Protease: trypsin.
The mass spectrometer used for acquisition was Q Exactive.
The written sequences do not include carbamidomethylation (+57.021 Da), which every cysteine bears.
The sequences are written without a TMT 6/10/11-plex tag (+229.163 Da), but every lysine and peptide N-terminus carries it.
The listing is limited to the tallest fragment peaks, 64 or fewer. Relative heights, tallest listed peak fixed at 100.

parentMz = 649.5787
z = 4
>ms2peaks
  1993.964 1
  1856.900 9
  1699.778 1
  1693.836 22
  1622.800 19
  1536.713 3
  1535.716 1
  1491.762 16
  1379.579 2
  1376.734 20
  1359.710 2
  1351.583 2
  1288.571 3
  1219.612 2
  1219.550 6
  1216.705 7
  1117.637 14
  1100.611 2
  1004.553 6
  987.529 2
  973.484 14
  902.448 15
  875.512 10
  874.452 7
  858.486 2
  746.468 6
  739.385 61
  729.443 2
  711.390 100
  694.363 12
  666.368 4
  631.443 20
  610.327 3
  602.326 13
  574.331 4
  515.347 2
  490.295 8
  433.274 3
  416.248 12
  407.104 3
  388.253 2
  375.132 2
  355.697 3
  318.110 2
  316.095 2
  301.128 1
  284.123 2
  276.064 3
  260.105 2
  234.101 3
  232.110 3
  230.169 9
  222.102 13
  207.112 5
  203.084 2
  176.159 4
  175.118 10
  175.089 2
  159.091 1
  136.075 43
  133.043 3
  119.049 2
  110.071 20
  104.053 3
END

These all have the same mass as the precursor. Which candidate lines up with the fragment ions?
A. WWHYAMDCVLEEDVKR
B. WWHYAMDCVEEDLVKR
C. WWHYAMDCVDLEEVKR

Candidate A. Compare the matched b and y ions: 20 for A, 17 for B and 17 for C.

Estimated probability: 99%
Annotation: 104.053 = M immonium; 110.071 = H immonium; 133.043 = C(cam) immonium; 136.075 = Y immonium; 159.091 = W immonium; 175.089 = internal AM-28; 175.118 = y1; 203.084 = internal AM; 230.169 = cleaved tag; 232.110 = internal CV-28; 260.105 = internal CV; 276.064 = internal DC; 301.128 = internal HY; 318.110 = internal AMD; 375.132 = internal DCV; 388.253 = a1; 407.104 = internal MDC; 416.248 = b1; 515.347 = y2-17; 574.331 = a2; 602.326 = b2; 631.443 = y3; 711.390 = a3; 729.443 = y4-17; 739.385 = b3; 746.468 = y4; 858.486 = y5-17; 874.452 = a4; 875.512 = y5; 902.448 = b4; 973.484 = b5; 987.529 = y6-17; 1004.553 = y6; 1100.611 = y7-17; 1117.637 = y7; 1216.705 = y8; 1219.550 = b7; 1351.583 = a8; 1359.710 = y9-17; 1376.734 = y9; 1379.579 = b8; 1491.762 = y10; 1622.800 = y11; 1693.836 = y12; 1856.900 = y13; 1993.964 = y14